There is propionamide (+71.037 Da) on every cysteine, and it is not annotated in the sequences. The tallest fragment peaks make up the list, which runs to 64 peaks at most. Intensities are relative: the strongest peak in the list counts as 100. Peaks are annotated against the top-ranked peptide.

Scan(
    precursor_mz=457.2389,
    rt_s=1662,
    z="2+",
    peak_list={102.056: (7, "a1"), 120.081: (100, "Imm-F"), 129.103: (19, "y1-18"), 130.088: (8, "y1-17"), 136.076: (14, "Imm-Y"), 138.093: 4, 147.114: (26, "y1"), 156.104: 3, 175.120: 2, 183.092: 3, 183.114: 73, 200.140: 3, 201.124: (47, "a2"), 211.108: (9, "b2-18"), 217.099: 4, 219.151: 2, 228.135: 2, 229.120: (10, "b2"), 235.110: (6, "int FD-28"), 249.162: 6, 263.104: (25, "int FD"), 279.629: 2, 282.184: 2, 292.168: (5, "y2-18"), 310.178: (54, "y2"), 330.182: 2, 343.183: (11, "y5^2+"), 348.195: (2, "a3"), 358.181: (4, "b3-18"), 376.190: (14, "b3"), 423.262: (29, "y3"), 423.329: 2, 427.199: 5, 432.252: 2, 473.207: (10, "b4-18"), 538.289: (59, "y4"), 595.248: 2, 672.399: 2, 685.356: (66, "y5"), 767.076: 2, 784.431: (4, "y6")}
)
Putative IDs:
- EVFDIYK (secure, 99%)
Modified residues: none
Error: +4.3 ppm
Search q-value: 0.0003
Protein match: ATP-binding protein (SAMN02745219_01082, A0A1M6E0A6)
Observed mass: 912.463 Da

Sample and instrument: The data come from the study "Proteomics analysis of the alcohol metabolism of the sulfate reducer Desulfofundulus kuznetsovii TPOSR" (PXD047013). Sample origin: Desulfofundulus sp. TPOSR. Recorded for this sample: strain: TPOSR (DSM 110707); genome: GCF_011393055.1; material: cells; treatment: lactate (20 mM) as electron donor; time: mid-exponential phase. Digestion protease: trypsin. MS2 spectra: HCD, acquired on Orbitrap Exploris 480.